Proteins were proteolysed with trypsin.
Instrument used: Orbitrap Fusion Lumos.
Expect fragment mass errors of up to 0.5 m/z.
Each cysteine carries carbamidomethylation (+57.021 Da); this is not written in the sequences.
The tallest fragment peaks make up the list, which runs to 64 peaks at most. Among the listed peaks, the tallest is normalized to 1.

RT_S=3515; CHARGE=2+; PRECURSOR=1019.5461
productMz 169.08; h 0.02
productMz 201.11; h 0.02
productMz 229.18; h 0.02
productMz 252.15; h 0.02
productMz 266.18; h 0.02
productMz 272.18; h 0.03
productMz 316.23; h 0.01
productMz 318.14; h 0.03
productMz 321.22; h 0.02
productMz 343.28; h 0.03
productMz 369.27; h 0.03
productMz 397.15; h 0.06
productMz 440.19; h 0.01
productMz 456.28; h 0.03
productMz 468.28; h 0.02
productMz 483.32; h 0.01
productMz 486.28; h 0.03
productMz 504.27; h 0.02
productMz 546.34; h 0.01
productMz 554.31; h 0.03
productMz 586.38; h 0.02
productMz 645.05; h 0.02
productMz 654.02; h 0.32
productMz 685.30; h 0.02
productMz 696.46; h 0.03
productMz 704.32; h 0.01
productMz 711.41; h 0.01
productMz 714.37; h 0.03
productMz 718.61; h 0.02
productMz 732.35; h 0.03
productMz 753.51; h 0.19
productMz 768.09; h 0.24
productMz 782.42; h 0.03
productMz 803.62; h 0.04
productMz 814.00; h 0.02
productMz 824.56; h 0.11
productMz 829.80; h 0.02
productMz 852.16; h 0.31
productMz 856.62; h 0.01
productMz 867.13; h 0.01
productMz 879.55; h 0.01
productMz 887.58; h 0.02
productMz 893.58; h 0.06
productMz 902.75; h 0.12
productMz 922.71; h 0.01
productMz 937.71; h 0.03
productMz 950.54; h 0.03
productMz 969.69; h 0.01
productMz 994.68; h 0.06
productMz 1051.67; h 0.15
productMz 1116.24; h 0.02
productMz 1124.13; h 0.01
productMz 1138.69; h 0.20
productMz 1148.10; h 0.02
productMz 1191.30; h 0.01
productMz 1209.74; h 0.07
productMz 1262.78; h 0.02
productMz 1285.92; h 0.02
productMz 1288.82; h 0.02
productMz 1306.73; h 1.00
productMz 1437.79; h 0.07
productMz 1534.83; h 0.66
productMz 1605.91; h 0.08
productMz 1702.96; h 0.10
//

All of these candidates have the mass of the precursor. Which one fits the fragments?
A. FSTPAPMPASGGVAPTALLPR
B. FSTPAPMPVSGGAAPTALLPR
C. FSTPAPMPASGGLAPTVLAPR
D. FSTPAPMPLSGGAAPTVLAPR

Candidate C. Matched ions (b and y): 19 for A, 16 for B, 24 for C and 20 for D.

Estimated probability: 99%
Fragment assignments:
1306.73 → y14
1534.83 → y16
654.02 → y14++
852.16 → y18++
768.09 → y16++
1138.69 → y12
753.51 → y7
1051.67 → y11
902.75 → y19++
824.56 → y8
1702.96 → y18
1605.91 → y17
1437.79 → y15
1209.74 → y13
994.68 → y10
893.58 → y19-H2O++
803.62 → y17++
732.35 → b7
343.28 → y3
272.18 → y2
456.28 → y4
937.71 → y9
486.28 → b5-H2O
318.14 → b3-H2O
714.37 → b7-H2O
1288.82 → y14-H2O
504.27 → b5